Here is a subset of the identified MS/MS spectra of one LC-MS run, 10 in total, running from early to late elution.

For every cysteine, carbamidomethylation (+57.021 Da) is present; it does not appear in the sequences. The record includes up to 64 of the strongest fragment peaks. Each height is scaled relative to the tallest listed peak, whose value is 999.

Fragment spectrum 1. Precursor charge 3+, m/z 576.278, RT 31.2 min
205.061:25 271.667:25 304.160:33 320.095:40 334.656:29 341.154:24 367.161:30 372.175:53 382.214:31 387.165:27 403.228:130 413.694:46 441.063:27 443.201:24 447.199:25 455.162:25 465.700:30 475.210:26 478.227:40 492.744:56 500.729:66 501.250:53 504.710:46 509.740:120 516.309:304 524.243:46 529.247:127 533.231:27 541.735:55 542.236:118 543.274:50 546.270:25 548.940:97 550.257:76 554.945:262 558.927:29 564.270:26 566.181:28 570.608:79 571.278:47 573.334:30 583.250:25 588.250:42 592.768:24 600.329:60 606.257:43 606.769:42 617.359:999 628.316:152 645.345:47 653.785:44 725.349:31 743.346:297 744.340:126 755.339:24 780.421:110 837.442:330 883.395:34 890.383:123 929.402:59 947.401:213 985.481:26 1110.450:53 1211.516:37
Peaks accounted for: 304.160 -> y2, 403.228 -> y3, 516.309 -> y4, 617.359 -> y5, 780.421 -> y6, 837.442 -> y7, 492.744 -> y8^2, 550.257 -> y9^2, 529.247 -> b4, 628.316 -> b5, 743.346 -> b6, 372.175 -> b6^2, 890.383 -> b7, 947.401 -> b8, 1110.450 -> b9, 1211.516 -> b10, 606.257 -> b10^2, 600.329 -> y5-NH3, 541.735 -> y9-NH3^2, 883.395 -> b8-CH4SO, 554.945 -> p-CH4SO^3, 570.608 -> p-NH3^3, 205.061 -> int. M[Oxidation]G
Sequence: ERGWVDM[Oxidation]GYTIVER
Posterior probability: 99%
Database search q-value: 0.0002
Source protein: Portal protein (11, Q9B0B0)

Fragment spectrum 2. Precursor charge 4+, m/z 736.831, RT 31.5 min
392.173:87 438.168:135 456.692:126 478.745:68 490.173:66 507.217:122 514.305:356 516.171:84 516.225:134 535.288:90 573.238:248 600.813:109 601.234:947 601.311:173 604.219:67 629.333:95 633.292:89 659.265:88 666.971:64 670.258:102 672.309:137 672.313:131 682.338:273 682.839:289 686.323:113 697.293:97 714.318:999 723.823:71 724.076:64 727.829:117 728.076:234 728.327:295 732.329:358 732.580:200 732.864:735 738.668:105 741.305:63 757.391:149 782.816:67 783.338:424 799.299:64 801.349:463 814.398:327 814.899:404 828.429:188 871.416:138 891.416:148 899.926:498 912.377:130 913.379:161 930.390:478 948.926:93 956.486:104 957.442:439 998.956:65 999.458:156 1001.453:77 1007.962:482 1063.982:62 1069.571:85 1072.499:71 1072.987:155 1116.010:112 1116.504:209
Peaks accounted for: 514.305 -> y4, 629.333 -> y5, 757.391 -> y6, 828.429 -> y7, 956.486 -> y8, 478.745 -> y8^2, 1069.571 -> y9, 535.288 -> y9^2, 600.813 -> y10^2, 682.338 -> y11^2, 732.864 -> y12^2, 814.398 -> y13^2, 871.416 -> y14^2, 899.926 -> y15^2, 957.442 -> y16^2, 1007.962 -> y17^2, 672.313 -> y17^3, 1116.010 -> y19^2, 438.168 -> b4, 601.234 -> b5, 714.318 -> b6, 801.349 -> b7, 930.390 -> b8, 516.225 -> b9^2, 659.265 -> b12^2, 891.416 -> y15-NH3^2, 948.926 -> y16-NH3^2, 998.956 -> y17-H2O^2, 999.458 -> y17-NH3^2, 1063.982 -> y18-NH3^2, 697.293 -> b6-NH3, 783.338 -> b7-H2O, 392.173 -> b7-H2O^2, 912.377 -> b8-H2O, 456.692 -> b8-H2O^2, 507.217 -> b9-H2O^2, 782.816 -> b14-NH3^2, 573.238 -> a5, 686.323 -> a6, 732.329 -> p-H2O^4, 732.580 -> p-NH3^4, 682.839 -> y11^2+i, 814.899 -> y13^2+i, 1116.504 -> y19^2+i
Sequence: NHEGYLSETDGNYTYMLQAQDPNRK
Posterior probability: 99%
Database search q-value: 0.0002
Source protein: Head-to-tail adaptor (15, Q9B0A6)

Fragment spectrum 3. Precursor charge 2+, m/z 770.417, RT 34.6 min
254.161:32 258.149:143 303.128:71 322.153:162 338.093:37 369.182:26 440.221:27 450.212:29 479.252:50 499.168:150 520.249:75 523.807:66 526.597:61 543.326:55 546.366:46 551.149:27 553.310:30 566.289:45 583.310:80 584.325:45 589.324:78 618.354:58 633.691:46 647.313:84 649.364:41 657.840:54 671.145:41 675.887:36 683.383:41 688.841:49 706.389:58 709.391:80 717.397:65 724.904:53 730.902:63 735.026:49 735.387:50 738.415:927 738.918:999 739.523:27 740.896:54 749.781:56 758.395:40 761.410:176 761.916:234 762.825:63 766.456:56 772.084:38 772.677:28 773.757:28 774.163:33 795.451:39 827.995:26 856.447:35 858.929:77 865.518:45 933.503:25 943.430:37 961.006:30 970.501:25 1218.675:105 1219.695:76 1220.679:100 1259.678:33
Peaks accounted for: 322.153 -> y2, 647.313 -> y5, 254.161 -> b2, 369.182 -> b3, 440.221 -> b4, 553.310 -> b5, 1218.675 -> b12, 970.501 -> y9-NH3, 706.389 -> b7-NH3, 543.326 -> b11-H2O^2, 738.415 -> p-CH4SO^2, 761.410 -> p-H2O^2, 761.916 -> p-NH3^2, 738.918 -> p-CH4SO^2+i
Sequence: RPDAIGLAVPLDM[Oxidation]R
Posterior probability: 90%
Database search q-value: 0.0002
Source protein: Portal protein (11, Q9B0B0)

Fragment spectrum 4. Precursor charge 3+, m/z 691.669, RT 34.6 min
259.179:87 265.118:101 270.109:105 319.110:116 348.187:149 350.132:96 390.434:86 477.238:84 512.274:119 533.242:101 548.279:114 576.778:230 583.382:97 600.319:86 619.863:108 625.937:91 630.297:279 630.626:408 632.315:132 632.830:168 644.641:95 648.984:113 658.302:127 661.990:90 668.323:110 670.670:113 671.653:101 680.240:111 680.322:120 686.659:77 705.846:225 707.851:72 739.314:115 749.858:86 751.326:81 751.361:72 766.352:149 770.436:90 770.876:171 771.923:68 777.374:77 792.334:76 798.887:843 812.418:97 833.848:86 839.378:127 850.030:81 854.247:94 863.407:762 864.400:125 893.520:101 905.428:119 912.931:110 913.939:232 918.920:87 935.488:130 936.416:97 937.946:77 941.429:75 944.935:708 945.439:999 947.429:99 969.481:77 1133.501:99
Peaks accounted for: 632.315 -> y10^2, 705.846 -> y11^2, 798.887 -> y13^2, 863.407 -> y14^2, 944.935 -> y15^2, 348.187 -> b3, 477.238 -> b4, 1133.501 -> y9-NH3, 600.319 -> y10-CH4SO^2, 912.931 -> y15-CH4SO^2, 936.416 -> y15-NH3^2, 905.428 -> b8-H2O, 350.132 -> int. YEG, 945.439 -> y15^2+i
Sequence: ALYEGEFLSEEM[Oxidation]NQLRK
Posterior probability: 90%
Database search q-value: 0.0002
Source protein: Minor tail protein (30, Q9B091)

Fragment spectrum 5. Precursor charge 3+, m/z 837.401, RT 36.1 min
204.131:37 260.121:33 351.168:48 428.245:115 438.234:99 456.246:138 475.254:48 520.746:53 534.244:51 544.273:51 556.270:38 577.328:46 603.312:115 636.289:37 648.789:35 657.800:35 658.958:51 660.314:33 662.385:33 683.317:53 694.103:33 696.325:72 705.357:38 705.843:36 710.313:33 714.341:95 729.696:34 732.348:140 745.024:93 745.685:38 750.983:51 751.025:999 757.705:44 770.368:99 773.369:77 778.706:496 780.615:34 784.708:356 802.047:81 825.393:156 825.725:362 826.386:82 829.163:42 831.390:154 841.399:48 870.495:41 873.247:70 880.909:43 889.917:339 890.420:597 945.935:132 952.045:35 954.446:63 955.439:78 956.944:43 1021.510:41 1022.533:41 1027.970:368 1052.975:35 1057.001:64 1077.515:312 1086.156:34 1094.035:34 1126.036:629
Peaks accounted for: 204.131 -> y2, 351.168 -> y3, 577.328 -> y5, 841.399 -> y16^2, 889.917 -> y17^2, 954.446 -> y18^2, 1027.970 -> y19^2, 1077.515 -> y20^2, 1126.036 -> y21^2, 751.025 -> y21^3, 784.708 -> y22^3, 260.121 -> b3, 456.246 -> b5, 603.312 -> b6, 732.348 -> b7, 870.495 -> y9-CH4SO, 696.325 -> y13-NH3^2, 880.909 -> y17-H2O^2, 945.935 -> y18-NH3^2, 1094.035 -> y21-CH4SO^2, 438.234 -> b5-H2O, 714.341 -> b7-H2O, 831.390 -> p-H2O^3, 475.254 -> int. TLLM[Oxidation], 890.420 -> y17^2+i
Sequence: ASTPVFEPGTDSHYSNAATLLM[Oxidation]GK
Posterior probability: 90%
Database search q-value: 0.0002
Source protein: Minor tail protein (30, Q9B091)

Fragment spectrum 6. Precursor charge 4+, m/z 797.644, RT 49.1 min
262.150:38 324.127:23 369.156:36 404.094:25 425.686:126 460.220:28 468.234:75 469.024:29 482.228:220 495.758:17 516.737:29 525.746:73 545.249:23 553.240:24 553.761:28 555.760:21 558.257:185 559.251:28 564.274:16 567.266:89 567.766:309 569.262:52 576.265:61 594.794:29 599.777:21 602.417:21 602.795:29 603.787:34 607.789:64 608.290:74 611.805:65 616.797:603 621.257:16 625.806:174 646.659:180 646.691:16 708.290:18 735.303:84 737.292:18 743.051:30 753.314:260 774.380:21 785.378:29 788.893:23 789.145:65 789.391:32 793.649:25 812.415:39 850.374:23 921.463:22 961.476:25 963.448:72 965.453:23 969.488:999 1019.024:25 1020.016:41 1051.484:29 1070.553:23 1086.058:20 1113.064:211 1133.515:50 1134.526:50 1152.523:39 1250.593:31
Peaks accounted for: 262.150 -> y2, 785.378 -> y14^2, 969.488 -> y18^2, 646.659 -> y18^3, 1019.024 -> y19^2, 1113.064 -> y21^2, 812.415 -> y23^3, 324.127 -> b3, 753.314 -> b7, 850.374 -> b8, 425.686 -> b8^2, 963.448 -> b9, 482.228 -> b9^2, 525.746 -> b10^2, 576.265 -> b11^2, 1250.593 -> b12, 625.806 -> b12^2, 774.380 -> b15^2, 621.257 -> b6-H2O, 735.303 -> b7-H2O, 516.737 -> b10-H2O^2, 1133.515 -> b11-H2O, 1134.526 -> b11-NH3, 567.266 -> b11-H2O^2, 567.766 -> b11-NH3^2, 616.797 -> b12-H2O^2
Sequence: GHEDLSNPISTVPSLAGVHVGTWVEDIDSR
Posterior probability: 90%
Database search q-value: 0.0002
Source protein: Tail terminator (18, Q9B0A3)

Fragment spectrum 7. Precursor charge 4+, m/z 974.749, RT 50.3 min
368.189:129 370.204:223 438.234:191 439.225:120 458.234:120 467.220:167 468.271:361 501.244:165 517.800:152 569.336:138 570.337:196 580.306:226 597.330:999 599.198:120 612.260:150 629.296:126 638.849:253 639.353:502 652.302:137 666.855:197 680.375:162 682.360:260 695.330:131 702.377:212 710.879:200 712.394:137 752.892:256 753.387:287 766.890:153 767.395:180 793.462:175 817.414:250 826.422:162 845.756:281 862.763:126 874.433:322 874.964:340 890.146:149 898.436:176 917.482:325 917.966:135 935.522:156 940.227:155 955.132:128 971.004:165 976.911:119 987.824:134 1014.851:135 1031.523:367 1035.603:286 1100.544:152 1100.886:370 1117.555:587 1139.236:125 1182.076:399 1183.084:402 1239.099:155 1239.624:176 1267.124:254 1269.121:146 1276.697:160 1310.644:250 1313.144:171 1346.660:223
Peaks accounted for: 666.855 -> y12^2, 702.377 -> y13^2, 752.892 -> y14^2, 817.414 -> y15^2, 917.482 -> y17^2, 1031.523 -> y19^2, 1117.555 -> y21^2, 1182.076 -> y22^2, 1267.124 -> y24^2, 1310.644 -> y25^2, 987.824 -> y29^3, 1100.544 -> y32^3, 370.204 -> b5, 597.330 -> b7, 935.522 -> b10, 1276.697 -> b14, 467.220 -> b6-NH3, 580.306 -> b7-NH3, 569.336 -> a7, 753.387 -> y14^2+i, 1100.886 -> y32^3+i
Sequence: AAGGLNLPQLVGNASGLEGDDLSIETATNVDGGRPYVVR
Posterior probability: 90%
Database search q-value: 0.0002
Source protein: Minor tail protein (23, Q9B098)

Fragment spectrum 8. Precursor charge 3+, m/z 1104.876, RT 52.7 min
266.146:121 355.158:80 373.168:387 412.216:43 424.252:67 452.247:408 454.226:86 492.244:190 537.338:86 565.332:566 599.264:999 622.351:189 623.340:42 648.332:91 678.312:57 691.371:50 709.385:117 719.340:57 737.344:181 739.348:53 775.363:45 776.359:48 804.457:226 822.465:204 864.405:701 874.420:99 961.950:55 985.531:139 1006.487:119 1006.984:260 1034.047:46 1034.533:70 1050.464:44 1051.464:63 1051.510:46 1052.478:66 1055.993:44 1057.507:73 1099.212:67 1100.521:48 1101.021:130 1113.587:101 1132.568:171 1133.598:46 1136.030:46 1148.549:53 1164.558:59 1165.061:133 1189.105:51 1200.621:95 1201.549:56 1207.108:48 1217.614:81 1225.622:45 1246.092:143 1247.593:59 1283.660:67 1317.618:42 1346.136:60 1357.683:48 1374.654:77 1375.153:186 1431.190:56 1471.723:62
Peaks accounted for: 373.168 -> y4, 599.264 -> y6, 864.405 -> y9, 1050.464 -> y11, 1317.618 -> y14, 1006.487 -> y21^2, 1100.521 -> y23^2, 1136.030 -> y24^2, 1164.558 -> y25^2, 1246.092 -> y26^2, 1346.136 -> y28^2, 1374.654 -> y29^2, 1431.190 -> y30^2, 452.247 -> b5, 565.332 -> b6, 622.351 -> b7, 709.385 -> b8, 822.465 -> b9, 985.531 -> b10, 1113.587 -> b12, 1200.621 -> b13, 1357.683 -> b29^2, 355.158 -> y4-H2O, 691.371 -> b8-H2O, 804.457 -> b9-H2O, 1283.660 -> b14-H2O, 424.252 -> a5, 537.338 -> a6, 1099.212 -> p-NH3^3, 412.216 -> int. PEGK, 492.244 -> int. PPAPE, 1006.984 -> y21^2+i, 1165.061 -> y25^2+i, 1375.153 -> y29^2+i
Sequence: [Gln->pyro-Glu]-QGLGLIGSLYGASTPEGKPGEAPVGEPPAPEPDAA
Posterior probability: 90%
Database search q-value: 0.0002
Source protein: Portal protein (11, Q9B0B0)

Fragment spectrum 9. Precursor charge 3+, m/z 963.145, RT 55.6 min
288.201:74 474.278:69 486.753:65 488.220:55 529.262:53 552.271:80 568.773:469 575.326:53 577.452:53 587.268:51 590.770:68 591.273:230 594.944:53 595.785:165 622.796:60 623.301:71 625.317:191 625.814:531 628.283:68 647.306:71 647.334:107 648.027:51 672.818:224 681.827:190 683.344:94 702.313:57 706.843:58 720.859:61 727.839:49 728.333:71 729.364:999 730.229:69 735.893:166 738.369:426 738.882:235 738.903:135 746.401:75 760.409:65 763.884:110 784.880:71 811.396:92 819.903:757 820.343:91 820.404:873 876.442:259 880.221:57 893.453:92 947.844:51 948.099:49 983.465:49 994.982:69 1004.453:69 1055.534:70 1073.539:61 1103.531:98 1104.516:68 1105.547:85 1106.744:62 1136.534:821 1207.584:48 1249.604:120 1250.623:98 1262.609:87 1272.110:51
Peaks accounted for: 288.201 -> y2, 474.278 -> y3, 575.326 -> y4, 1136.534 -> y9, 568.773 -> y9^2, 1249.604 -> y10, 625.317 -> y10^2, 706.843 -> y11^2, 591.273 -> b6, 1004.453 -> b10, 1103.531 -> b11
Sequence: AIYGADGNEIVSATLYLPDTTM[Oxidation]TWLR
Posterior probability: 90%
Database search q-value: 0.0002
Source protein: Portal protein (11, Q9B0B0)

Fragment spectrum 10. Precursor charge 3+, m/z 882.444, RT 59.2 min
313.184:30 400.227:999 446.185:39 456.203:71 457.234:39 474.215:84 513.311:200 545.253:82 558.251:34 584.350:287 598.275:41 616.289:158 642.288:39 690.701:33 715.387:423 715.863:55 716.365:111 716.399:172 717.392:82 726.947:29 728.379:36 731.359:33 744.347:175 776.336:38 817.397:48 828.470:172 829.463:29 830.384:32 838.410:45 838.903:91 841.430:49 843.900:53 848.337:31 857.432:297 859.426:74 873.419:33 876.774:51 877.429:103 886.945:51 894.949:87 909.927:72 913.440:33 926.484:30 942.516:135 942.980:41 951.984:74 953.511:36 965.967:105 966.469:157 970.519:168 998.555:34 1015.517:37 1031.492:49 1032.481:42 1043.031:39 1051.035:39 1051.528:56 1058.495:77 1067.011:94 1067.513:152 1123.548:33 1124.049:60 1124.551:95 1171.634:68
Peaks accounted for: 400.227 -> y3, 513.311 -> y4, 584.350 -> y5, 715.387 -> y6, 828.470 -> y7, 942.516 -> y8, 1171.634 -> y11, 715.863 -> y13^2, 838.410 -> y15^2, 894.949 -> y16^2, 1015.517 -> y18^2, 1051.035 -> y19^2, 474.215 -> b5, 545.253 -> b6, 616.289 -> b7, 744.347 -> b8, 857.432 -> b9, 970.519 -> b10, 942.980 -> y17-NH3^2, 456.203 -> b5-H2O, 598.275 -> b7-H2O, 876.774 -> p-NH3^3, 313.184 -> int. AQI, 1051.528 -> y19^2+i
Sequence: SVTDAAAQILMNMQGTANLMAIPQR
Posterior probability: 99%
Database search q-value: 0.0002
Source protein: Portal protein (11, Q9B0B0)

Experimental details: Taxonomy: Mycobacterium phage Bxb1. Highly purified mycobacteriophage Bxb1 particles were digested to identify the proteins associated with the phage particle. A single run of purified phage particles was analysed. Proteolysis was carried out with trypsin. Acquisition instrument: timsTOF Pro 2.